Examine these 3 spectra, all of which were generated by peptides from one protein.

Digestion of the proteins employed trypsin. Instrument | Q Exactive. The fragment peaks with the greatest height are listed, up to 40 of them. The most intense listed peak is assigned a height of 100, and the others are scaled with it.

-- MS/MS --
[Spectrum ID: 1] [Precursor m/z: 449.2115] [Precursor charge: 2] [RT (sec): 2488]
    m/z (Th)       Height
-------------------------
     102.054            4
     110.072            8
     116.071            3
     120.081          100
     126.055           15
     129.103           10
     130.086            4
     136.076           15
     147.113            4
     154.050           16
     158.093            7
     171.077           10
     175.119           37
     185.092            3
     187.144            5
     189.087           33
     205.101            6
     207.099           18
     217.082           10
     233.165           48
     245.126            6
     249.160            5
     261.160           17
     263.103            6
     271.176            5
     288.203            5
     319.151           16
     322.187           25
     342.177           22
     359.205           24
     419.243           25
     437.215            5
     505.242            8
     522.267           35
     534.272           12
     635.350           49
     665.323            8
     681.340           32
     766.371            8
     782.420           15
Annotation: 120.081 -> immonium F, 175.119 -> y1, 189.087 -> a2, 681.340 -> y5, 419.243 -> y3, 534.272 -> y4, 217.082 -> b2, 158.093 -> y1-NH3, 271.176 -> y2-NH3, 288.203 -> y2, 102.054 -> immonium E
Top candidate: SEFDMLR
Estimated confidence: 0.95
Also possible: -
Another precursor seems to contribute: LFIYPSR [z=2] - 261.160 -> b2, 359.205 -> y3, 522.267 -> y4, 635.350 -> y5, 782.420 -> y6

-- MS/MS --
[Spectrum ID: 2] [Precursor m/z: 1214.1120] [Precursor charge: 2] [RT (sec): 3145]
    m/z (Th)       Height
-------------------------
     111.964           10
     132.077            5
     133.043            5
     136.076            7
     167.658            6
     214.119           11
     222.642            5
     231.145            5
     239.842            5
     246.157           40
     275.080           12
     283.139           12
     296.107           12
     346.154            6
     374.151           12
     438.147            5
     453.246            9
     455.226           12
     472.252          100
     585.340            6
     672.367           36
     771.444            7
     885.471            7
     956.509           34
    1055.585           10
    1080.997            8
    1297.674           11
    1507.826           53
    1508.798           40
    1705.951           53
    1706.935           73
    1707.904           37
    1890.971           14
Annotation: 472.252 -> y4, 1507.826 -> y14, 1705.951 -> y16, 246.157 -> y2, 672.367 -> y6, 956.509 -> y9, 1890.971 -> y18, 283.139 -> internal GQP, 374.151 -> b3, 455.226 -> y4-NH3, 275.080 -> internal NC[+57.0215], 214.119 -> b2, 1297.674 -> y12, 1055.585 -> y10, 453.246 -> internal PLNQ, 136.076 -> immonium Y, 771.444 -> y7, 885.471 -> y8, 585.340 -> y5, 346.154 -> a3, 438.147 -> internal NC[+57.0215]Y, 133.043 -> immonium C(cam)
Top candidate: VNC[+57.0215]YGQPTPLNQVANVSIPEAR
Estimated confidence: 0.99
Also possible: -

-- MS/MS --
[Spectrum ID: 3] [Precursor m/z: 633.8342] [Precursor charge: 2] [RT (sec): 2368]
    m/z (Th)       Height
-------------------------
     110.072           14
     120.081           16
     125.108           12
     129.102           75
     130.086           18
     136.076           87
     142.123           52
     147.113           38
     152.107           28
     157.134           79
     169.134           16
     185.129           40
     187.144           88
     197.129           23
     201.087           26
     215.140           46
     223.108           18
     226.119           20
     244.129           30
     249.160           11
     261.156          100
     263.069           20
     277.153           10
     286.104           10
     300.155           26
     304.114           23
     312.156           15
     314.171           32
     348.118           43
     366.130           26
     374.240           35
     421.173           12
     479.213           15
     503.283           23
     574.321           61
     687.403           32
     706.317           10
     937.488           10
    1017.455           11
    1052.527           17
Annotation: 261.156 -> y2, 187.144 -> a2, 136.076 -> immonium Y, 157.134 -> internal IA-CO, 129.102 -> y1-H2O, 574.321 -> y5, 215.140 -> b2, 348.118 -> internal DSY-H2O, 185.129 -> internal IA, 147.113 -> y1, 374.240 -> y3, 314.171 -> internal IAE, 687.403 -> y6, 244.129 -> y2-NH3, 366.130 -> internal DSY, 201.087 -> internal AE, 503.283 -> y4, 304.114 -> internal TDS, 197.129 -> b2-H2O, 130.086 -> y1-NH3, 1052.527 -> y9, 312.156 -> b3-H2O, 479.213 -> internal DSYI, 249.160 -> internal YI-CO, 286.104 -> internal TDS-H2O, 277.153 -> internal YI
Top candidate: LTDSYIAEINK
Estimated confidence: 0.99
Also possible: -

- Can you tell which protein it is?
  Ribosome-recycling factor (frr, S6A1F4, Treponema pedis).

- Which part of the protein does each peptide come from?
  SEFDMLR (22-28), VNCYGQPTPLNQVANVSIPEAR (42-63), LTDSYIAEINK (163-173).

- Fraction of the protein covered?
  The coverage comes to 40 of 185 residues, or 22%.